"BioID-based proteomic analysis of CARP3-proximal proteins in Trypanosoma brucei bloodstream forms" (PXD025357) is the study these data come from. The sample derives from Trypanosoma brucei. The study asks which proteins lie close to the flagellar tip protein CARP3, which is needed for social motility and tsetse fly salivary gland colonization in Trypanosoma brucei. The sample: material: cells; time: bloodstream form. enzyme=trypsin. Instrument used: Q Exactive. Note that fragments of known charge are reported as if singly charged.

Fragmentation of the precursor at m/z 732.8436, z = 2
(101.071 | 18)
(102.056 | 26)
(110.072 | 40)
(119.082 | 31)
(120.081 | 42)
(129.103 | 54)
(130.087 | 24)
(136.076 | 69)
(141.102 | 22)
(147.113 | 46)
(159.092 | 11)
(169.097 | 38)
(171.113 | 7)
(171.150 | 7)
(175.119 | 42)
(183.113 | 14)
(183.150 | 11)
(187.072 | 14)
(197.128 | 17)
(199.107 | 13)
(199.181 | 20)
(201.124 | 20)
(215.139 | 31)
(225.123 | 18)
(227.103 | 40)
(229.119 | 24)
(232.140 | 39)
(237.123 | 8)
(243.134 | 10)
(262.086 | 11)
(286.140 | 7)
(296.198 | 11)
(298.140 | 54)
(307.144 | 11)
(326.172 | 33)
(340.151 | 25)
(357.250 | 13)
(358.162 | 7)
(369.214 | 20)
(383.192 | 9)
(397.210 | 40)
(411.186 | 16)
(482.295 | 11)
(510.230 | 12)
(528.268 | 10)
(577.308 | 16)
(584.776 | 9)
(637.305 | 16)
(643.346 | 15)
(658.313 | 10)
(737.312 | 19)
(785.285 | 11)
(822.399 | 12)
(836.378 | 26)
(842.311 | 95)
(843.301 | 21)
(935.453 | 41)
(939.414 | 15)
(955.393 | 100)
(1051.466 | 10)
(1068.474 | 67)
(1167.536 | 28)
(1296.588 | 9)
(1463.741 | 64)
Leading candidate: APEVILGC[Carbamidomethyl]DYDGR [almost certain]
Mods: carbamidomethylation on C8; Calculated mass: 1463.6715 Da; Protein: Protein kinase, putative (Tb07.6C8.130, Q57UD5); Observed mass: 1463.673 Da; Residues whose order the peaks leave open: A1-P2, C8-D9, Y10-D11
Identified fragments: 955.39 y8 | 842.31 y7 | 136.08 imm(Y) | 1068.47 y9 | 298.14 b3 | 175.12 y1 | 397.21 b4 | 232.14 y2 | 169.10 b2 | 326.17 int. PEV | 1167.54 y10 | 102.06 imm(E) | 141.10 a2 | 369.21 a4 | 510.23 y4 | 785.29 y6 | 1051.47 y9-NH3 | 1296.59 y11